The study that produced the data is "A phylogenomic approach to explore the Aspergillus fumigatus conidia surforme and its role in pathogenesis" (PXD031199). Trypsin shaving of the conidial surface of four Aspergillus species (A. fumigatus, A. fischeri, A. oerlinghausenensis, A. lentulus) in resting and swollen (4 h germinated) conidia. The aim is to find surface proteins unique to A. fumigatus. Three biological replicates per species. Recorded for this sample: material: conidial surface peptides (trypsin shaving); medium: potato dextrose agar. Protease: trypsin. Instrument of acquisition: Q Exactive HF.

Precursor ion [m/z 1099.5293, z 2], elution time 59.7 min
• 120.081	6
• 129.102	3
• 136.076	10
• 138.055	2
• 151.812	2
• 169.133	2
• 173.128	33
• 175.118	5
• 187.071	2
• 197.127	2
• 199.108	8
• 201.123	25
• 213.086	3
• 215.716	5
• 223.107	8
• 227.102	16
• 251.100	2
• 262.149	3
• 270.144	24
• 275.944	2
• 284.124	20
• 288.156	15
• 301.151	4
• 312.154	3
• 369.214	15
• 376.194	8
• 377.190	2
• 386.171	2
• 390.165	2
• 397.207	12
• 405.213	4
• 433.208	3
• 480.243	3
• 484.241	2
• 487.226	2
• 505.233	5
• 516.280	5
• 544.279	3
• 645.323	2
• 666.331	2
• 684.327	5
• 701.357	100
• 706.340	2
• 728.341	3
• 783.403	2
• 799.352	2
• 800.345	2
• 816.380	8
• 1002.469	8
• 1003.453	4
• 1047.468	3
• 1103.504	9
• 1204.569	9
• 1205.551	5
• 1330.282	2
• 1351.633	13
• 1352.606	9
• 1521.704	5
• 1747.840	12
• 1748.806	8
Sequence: TVSYPEGLFTTWDPVENSR [strong]
Modified residues: none; Formula: C99H144N24O33; Monoisotopic mass: 2197.0328 Da; Mass error: +5.1 ppm; Bond coverage: 14 of 18; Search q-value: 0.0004; Neutral mass: 2197.044 Da; Order not shown by the fragments: T1-V2, P5-E6, G7-L8, P14-V15
Peaks accounted for:
* 701.357 = y6
* 173.128 = a2
* 201.123 = b2
* 270.144 = b3-H2O
* 284.124 = internal PEG
* 227.102 = internal PE
* 288.156 = b3
* 1351.633 = y11
* 397.207 = internal PEGL
* 1747.840 = y15
* 136.076 = immonium Y
* 1204.569 = y10
* 1103.504 = y9
* 376.194 = y3
* 1002.469 = y8
* 223.107 = internal SY-CO
* 199.108 = internal PE-CO
* 816.380 = y7
* 120.081 = immonium F
* 684.327 = y6-NH3
* 1521.704 = y13
* 175.118 = y1
* 505.233 = y4
* 544.279 = internal PEGLF
* 262.149 = y2
* 213.086 = internal DP
* 312.154 = internal DPV
* 433.208 = b4-H2O
* 487.226 = y4-H2O
* 390.165 = internal YPE
* 187.071 = internal EG
* 197.127 = internal PV
* 169.133 = internal PV-CO
* 799.352 = y7-NH3
* 251.100 = internal SY
* 645.323 = internal PEGLFT